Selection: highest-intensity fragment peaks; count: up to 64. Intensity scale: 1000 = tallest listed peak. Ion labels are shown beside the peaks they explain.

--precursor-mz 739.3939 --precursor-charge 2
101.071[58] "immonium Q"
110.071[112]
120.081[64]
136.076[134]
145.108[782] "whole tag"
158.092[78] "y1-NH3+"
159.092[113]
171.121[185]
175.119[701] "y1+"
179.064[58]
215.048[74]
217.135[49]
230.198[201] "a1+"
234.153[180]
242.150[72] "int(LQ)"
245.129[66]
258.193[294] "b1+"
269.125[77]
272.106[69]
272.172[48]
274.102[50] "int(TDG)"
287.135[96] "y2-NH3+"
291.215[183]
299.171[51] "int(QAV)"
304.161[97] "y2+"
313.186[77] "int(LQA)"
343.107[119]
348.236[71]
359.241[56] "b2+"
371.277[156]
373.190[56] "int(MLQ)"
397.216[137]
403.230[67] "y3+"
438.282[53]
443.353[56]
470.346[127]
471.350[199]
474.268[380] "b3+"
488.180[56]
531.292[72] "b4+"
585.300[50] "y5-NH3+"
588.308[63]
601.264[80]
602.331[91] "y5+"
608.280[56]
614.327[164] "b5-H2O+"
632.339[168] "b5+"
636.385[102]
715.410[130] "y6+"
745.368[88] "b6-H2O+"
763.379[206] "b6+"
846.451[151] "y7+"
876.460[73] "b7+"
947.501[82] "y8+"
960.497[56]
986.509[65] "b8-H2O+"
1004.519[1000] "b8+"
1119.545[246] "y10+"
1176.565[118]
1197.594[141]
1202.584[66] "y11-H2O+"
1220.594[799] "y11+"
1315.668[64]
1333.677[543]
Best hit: (+144.10)-ITDGTMLQAVER - very strong, 99%
Chemical formula: C59[13C]3H108N17[15N]O21S | Calculated monoisotopic mass: 1476.7728 Da | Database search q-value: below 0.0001 | Protein match: Coatomer subunit gamma-2 (Copg2, Q9QXK3) | Organism: Mus musculus

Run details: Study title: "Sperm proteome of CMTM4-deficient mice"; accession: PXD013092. Sample: Mus musculus. The peptides result from digestion with trypsin. Instrument = Q Exactive.